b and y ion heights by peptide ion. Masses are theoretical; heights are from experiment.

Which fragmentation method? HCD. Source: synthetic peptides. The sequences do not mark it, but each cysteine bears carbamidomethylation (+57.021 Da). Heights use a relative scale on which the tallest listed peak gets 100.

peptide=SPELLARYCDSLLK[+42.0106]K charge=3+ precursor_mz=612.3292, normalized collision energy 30
- mz=147.113 | y=24 | assignment=y1
- mz=159.113 | y=7 | assignment=y2²⁺
- mz=185.092 | y=25 | assignment=b2
- mz=314.135 | y=28 | assignment=b3
- mz=317.218 | y=24 | assignment=y2
- mz=427.219 | y=9 | assignment=b4
- mz=430.302 | y=10 | assignment=y3
- mz=540.303 | y=3 | assignment=b5
- mz=630.419 | y=8 | assignment=y5
- mz=648.342 | y=52 | assignment=y10²⁺
- mz=704.884 | y=75 | assignment=y11²⁺
- mz=745.445 | y=4 | assignment=y6
- mz=761.427 | y=90 | assignment=y12²⁺
- mz=825.948 | y=100 | assignment=y13²⁺
- mz=874.474 | y=8 | assignment=y14²⁺

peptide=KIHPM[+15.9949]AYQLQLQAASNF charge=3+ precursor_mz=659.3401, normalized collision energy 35
- mz=166.086 | y=100 | assignment=y1
- mz=242.186 | y=4 | assignment=b2
- mz=280.129 | y=24 | assignment=y2
- mz=312.170 | y=4 | assignment=b5²⁺
- mz=347.689 | y=4 | assignment=b6²⁺
- mz=367.161 | y=5 | assignment=y3
- mz=379.245 | y=48 | assignment=b3
- mz=429.221 | y=7 | assignment=b7²⁺
- mz=493.250 | y=56 | assignment=b8²⁺
- mz=549.792 | y=43 | assignment=b9²⁺
- mz=613.821 | y=85 | assignment=b10²⁺
- mz=623.333 | y=7 | assignment=b5
- mz=670.363 | y=35 | assignment=b11²⁺
- mz=694.370 | y=9 | assignment=b6
- mz=734.392 | y=21 | assignment=b12²⁺
- mz=750.378 | y=3 | assignment=y7
- mz=769.911 | y=23 | assignment=b13²⁺
- mz=805.430 | y=9 | assignment=b14²⁺
- mz=857.434 | y=13 | assignment=b7
- mz=985.492 | y=19 | assignment=b8
- mz=1098.576 | y=15 | assignment=b9
- mz=1226.635 | y=10 | assignment=b10
- mz=1339.719 | y=5 | assignment=b11

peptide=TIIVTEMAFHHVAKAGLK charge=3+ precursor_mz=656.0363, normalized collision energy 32
- mz=147.113 | y=12 | assignment=y1
- mz=215.139 | y=100 | assignment=b2
- mz=260.197 | y=3 | assignment=y2
- mz=317.218 | y=9 | assignment=y3
- mz=328.223 | y=24 | assignment=b3
- mz=388.255 | y=12 | assignment=y4
- mz=427.292 | y=2 | assignment=b4
- mz=516.350 | y=7 | assignment=y5
- mz=554.325 | y=3 | assignment=y10²⁺
- mz=587.388 | y=15 | assignment=y6
- mz=589.843 | y=9 | assignment=y11²⁺
- mz=655.364 | y=20 | assignment=y12²⁺
- mz=686.456 | y=9 | assignment=y7
- mz=719.885 | y=16 | assignment=y13²⁺
- mz=770.409 | y=88 | assignment=y14²⁺
- mz=789.927 | y=11 | assignment=b14²⁺
- mz=819.943 | y=81 | assignment=y15²⁺
- mz=823.515 | y=19 | assignment=y8
- mz=876.485 | y=95 | assignment=y16²⁺
- mz=960.574 | y=20 | assignment=y9
- mz=1107.642 | y=9 | assignment=y10
- mz=1178.679 | y=9 | assignment=y11

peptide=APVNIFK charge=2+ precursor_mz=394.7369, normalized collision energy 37
- mz=147.113 | y=42 | assignment=y1
- mz=169.097 | y=26 | assignment=b2
- mz=294.181 | y=100 | assignment=y2
- mz=359.218 | y=66 | assignment=y6²⁺
- mz=382.208 | y=5 | assignment=b4
- mz=407.265 | y=20 | assignment=y3
- mz=495.293 | y=4 | assignment=b5
- mz=521.308 | y=68 | assignment=y4
- mz=620.377 | y=96 | assignment=y5
- mz=717.429 | y=23 | assignment=y6

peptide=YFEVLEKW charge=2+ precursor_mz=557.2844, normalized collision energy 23
- mz=205.097 | y=35 | assignment=y1
- mz=311.139 | y=59 | assignment=b2
- mz=333.192 | y=13 | assignment=y2
- mz=402.219 | y=2 | assignment=y6²⁺
- mz=440.182 | y=27 | assignment=b3
- mz=462.235 | y=16 | assignment=y3
- mz=475.753 | y=4 | assignment=y7²⁺
- mz=539.250 | y=13 | assignment=b4
- mz=575.319 | y=32 | assignment=y4
- mz=652.334 | y=8 | assignment=b5
- mz=674.387 | y=35 | assignment=y5
- mz=781.377 | y=11 | assignment=b6
- mz=803.430 | y=100 | assignment=y6
- mz=909.472 | y=13 | assignment=b7
- mz=950.498 | y=19 | assignment=y7

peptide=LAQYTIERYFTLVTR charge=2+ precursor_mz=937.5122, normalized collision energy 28
- mz=175.119 | y=100 | assignment=y1
- mz=185.128 | y=9 | assignment=b2
- mz=276.167 | y=19 | assignment=y2
- mz=313.187 | y=41 | assignment=b3
- mz=375.235 | y=14 | assignment=y3
- mz=488.319 | y=9 | assignment=y4
- mz=528.303 | y=65 | assignment=y8²⁺
- mz=577.298 | y=8 | assignment=b5
- mz=589.367 | y=10 | assignment=y5
- mz=649.367 | y=10 | assignment=y10²⁺
- mz=690.382 | y=8 | assignment=b6
- mz=693.856 | y=20 | assignment=b11²⁺
- mz=736.435 | y=16 | assignment=y6
- mz=799.932 | y=8 | assignment=b13²⁺
- mz=845.452 | y=9 | assignment=y13²⁺
- mz=850.456 | y=8 | assignment=b14²⁺
- mz=899.499 | y=36 | assignment=y7
- mz=975.526 | y=12 | assignment=b8
- mz=1055.600 | y=19 | assignment=y8
- mz=1138.589 | y=12 | assignment=b9
- mz=1285.658 | y=11 | assignment=b10
- mz=1386.705 | y=10 | assignment=b11
- mz=1499.789 | y=17 | assignment=b12
- mz=1598.858 | y=20 | assignment=b13
- mz=1699.905 | y=25 | assignment=b14

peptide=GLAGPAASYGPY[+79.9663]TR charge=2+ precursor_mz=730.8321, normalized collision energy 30
- mz=171.113 | y=19 | assignment=b2
- mz=175.119 | y=5 | assignment=y1
- mz=242.150 | y=8 | assignment=b3
- mz=276.167 | y=2 | assignment=y2
- mz=299.171 | y=7 | assignment=b4
- mz=396.224 | y=3 | assignment=b5
- mz=467.261 | y=6 | assignment=b6
- mz=538.298 | y=7 | assignment=b7
- mz=581.750 | y=49 | assignment=y10²⁺
- mz=610.261 | y=18 | assignment=y11²⁺
- mz=616.249 | y=26 | assignment=y4
- mz=625.330 | y=2 | assignment=b8
- mz=645.779 | y=6 | assignment=y12²⁺
- mz=673.271 | y=83 | assignment=y5
- mz=836.334 | y=55 | assignment=y6
- mz=923.366 | y=100 | assignment=y7
- mz=994.403 | y=52 | assignment=y8
- mz=1065.440 | y=20 | assignment=y9
- mz=1162.493 | y=38 | assignment=y10
- mz=1219.514 | y=18 | assignment=y11
- mz=1290.551 | y=8 | assignment=y12

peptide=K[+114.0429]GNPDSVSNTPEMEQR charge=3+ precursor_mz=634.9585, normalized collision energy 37
- mz=175.119 | y=11 | assignment=y1
- mz=300.167 | y=7 | assignment=b2
- mz=303.178 | y=20 | assignment=y2
- mz=313.648 | y=2 | assignment=b5²⁺
- mz=395.182 | y=16 | assignment=y6²⁺
- mz=414.210 | y=20 | assignment=b3
- mz=432.220 | y=8 | assignment=y3
- mz=445.705 | y=1 | assignment=y7²⁺
- mz=511.262 | y=2 | assignment=b4
- mz=563.261 | y=27 | assignment=y4
- mz=626.289 | y=8 | assignment=b5
- mz=692.303 | y=21 | assignment=y5
- mz=713.321 | y=19 | assignment=b6
- mz=736.328 | y=1 | assignment=b13²⁺
- mz=789.356 | y=100 | assignment=y6
- mz=812.390 | y=9 | assignment=b7
- mz=890.404 | y=9 | assignment=y7
- mz=899.422 | y=4 | assignment=b8
- mz=1004.447 | y=9 | assignment=y8
- mz=1013.465 | y=3 | assignment=b9
- mz=1091.479 | y=11 | assignment=y9

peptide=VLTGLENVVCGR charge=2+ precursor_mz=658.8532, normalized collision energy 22
- mz=175.119 | y=2 | assignment=y1
- mz=213.160 | y=38 | assignment=b2
- mz=232.140 | y=14 | assignment=y2
- mz=314.207 | y=16 | assignment=b3
- mz=371.229 | y=10 | assignment=b4
- mz=392.171 | y=30 | assignment=y3
- mz=473.742 | y=2 | assignment=y8²⁺
- mz=484.313 | y=16 | assignment=b5
- mz=491.239 | y=41 | assignment=y4
- mz=502.253 | y=1 | assignment=y9²⁺
- mz=552.777 | y=100 | assignment=y10²⁺
- mz=590.308 | y=11 | assignment=y5
- mz=609.319 | y=13 | assignment=y11²⁺
- mz=613.356 | y=10 | assignment=b6
- mz=704.351 | y=31 | assignment=y6
- mz=727.398 | y=4 | assignment=b7
- mz=826.467 | y=14 | assignment=b8
- mz=833.393 | y=48 | assignment=y7
- mz=925.535 | y=7 | assignment=b9
- mz=946.477 | y=10 | assignment=y8
- mz=1003.499 | y=29 | assignment=y9
- mz=1085.566 | y=4 | assignment=b10
- mz=1104.547 | y=54 | assignment=y10